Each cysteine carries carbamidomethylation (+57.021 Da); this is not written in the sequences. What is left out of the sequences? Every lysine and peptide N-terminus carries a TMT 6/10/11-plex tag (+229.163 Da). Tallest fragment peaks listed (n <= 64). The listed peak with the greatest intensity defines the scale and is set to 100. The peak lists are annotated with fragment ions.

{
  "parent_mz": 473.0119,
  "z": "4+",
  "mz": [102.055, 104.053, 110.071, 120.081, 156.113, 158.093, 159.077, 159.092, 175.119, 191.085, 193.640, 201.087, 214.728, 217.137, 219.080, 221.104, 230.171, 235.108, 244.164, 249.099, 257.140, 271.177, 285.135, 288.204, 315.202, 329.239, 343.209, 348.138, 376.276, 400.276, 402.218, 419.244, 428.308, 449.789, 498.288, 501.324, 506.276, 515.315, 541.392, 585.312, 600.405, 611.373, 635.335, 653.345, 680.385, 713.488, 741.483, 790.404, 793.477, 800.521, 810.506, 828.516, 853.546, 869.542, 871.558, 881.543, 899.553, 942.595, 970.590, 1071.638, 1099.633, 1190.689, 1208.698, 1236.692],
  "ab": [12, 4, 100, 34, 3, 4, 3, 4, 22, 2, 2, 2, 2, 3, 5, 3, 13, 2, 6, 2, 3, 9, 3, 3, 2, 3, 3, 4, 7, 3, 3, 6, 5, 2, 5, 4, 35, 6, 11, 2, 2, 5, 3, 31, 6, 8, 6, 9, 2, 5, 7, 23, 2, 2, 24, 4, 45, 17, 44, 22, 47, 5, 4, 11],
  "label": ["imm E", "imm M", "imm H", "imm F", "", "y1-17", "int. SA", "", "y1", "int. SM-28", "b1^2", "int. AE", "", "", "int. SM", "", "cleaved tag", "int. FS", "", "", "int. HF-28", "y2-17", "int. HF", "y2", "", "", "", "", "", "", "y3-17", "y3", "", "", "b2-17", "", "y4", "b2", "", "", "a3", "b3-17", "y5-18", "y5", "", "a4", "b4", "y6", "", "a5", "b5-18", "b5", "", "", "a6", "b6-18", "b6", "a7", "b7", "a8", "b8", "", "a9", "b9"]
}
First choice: REIISAAEHFSMIR (65%); REILSAAEHFSMIR (35%)
Measured neutral mass: 1888.018 Da

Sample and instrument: The sample is from Homo sapiens. Sample conditions: strain: iPSC line with NKX2-1 GFP and SFTPC tdTomato reporters; material: iPSC-derived alveolar epithelial type 2 cells; genotype: doxycycline-inducible KRAS G12D in AAVS1; extract: whole proteome; tmt mix: doxycycline vs vehicle. Protein cleavage by trypsin. The spectra were recorded on Q Exactive HF-X. Peaks come from MaxQuant's processed lists, in which most multiply charged fragments are given as 1+.